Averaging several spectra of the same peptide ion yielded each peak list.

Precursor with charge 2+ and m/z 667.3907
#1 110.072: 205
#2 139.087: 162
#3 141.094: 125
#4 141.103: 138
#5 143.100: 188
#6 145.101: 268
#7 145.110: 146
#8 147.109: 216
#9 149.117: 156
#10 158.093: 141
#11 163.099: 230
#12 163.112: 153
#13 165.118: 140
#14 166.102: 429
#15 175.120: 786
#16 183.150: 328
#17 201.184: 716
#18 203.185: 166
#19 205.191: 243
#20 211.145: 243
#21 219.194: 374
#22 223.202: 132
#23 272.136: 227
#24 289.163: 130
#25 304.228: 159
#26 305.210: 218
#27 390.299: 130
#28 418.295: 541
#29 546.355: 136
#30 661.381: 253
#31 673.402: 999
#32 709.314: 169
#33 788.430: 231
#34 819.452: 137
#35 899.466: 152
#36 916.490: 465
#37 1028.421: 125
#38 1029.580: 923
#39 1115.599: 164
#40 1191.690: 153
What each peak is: {"y1 +R": 175.120, "y2 +N": 289.163, "y6": 673.402, "y7 +D": 788.430, "y8 +Q": 916.490, "b1 +(+304.21)-L": 418.295, "b2 +Q": 546.355, "b3 +D": 661.381, "b5 +GT": 819.452, "y1-NH3": 158.093, "y2-NH3": 272.136, "y8-NH3": 899.466, "a1": 390.299, "whole tag": 305.210}
Putative peptide: (+304.21)-LQDGTLLNR, high
Mods: an iTRAQ 8-plex tag on the N-terminus
Chemical formula: C50[13C]7H100N17[15N]O18
Calculated monoisotopic mass: 1332.7668 Da
Matched intensity: 41%
Backbone bonds with an ion: 6 of 8
Protein: Periplasmic trehalase (treA, P13482)
Order not fixed by the main ion series: G4-T5

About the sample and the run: The sample was obtained from Escherichia coli. Fragmentation was carried out by HCD.